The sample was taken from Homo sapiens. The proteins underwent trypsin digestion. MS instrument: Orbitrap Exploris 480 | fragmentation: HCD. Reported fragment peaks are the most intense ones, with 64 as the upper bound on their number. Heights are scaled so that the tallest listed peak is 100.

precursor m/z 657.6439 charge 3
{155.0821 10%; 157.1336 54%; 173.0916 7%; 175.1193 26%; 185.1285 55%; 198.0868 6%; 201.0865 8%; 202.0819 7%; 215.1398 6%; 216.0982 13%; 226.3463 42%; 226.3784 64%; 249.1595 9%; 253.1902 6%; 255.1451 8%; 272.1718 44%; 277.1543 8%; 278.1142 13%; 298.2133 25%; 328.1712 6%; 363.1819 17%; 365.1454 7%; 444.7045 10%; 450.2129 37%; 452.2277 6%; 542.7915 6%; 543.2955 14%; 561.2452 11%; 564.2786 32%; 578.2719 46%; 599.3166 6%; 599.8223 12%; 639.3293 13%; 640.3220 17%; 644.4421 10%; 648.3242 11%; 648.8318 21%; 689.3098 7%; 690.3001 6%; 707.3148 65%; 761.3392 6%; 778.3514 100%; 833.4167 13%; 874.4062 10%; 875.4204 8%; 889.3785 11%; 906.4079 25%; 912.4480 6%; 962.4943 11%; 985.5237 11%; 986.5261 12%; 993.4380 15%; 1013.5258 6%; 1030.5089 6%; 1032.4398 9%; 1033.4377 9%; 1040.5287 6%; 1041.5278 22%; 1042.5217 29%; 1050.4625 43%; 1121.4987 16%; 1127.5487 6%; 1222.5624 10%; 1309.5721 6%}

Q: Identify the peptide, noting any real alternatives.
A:
* ALIYNSSTAGSQAEQSGMR | very strong, 99%

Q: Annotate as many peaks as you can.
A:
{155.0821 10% int TA-H2O; 157.1336 54% a2; 173.0916 7% int TA; 175.1193 26% y1; 185.1285 55% b2; 198.0868 6% int SQ-H2O; 201.0865 8% int AE; 202.0819 7% int NS; 215.1398 6% ?; 216.0982 13% int SQ; 226.3463 42% ?; 226.3784 64% ?; 249.1595 9% int IY-CO; 253.1902 6% ?; 255.1451 8% ?; 272.1718 44% ?; 277.1543 8% int IY; 278.1142 13% int YN; 298.2133 25% b3; 328.1712 6% ?; 363.1819 17% y3; 365.1454 7% int YNS; 444.7045 10% y8-H2O^2; 450.2129 37% y4; 452.2277 6% ?; 542.7915 6% ?; 543.2955 14% ?; 561.2452 11% ?; 564.2786 32% ?; 578.2719 46% y5; 599.3166 6% ?; 599.8223 12% ?; 639.3293 13% ?; 640.3220 17% ?; 644.4421 10% ?; 648.3242 11% ?; 648.8318 21% ?; 689.3098 7% y6-H2O; 690.3001 6% ?; 707.3148 65% y6; 761.3392 6% ?; 778.3514 100% y7; 833.4167 13% ?; 874.4062 10% ?; 875.4204 8% ?; 889.3785 11% y8-NH3; 906.4079 25% y8; 912.4480 6% ?; 962.4943 11% ?; 985.5237 11% ?; 986.5261 12% ?; 993.4380 15% y9; 1013.5258 6% ?; 1030.5089 6% ?; 1032.4398 9% ?; 1033.4377 9% y10-NH3; 1040.5287 6% ?; 1041.5278 22% ?; 1042.5217 29% ?; 1050.4625 43% y10; 1121.4987 16% y11; 1127.5487 6% ?; 1222.5624 10% y12; 1309.5721 6% y13}

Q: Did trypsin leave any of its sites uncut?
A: It has none.

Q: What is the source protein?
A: Pleckstrin homology domain-containing family A member 7 (PLEKHA7, Q6IQ23), residues 240 to 258.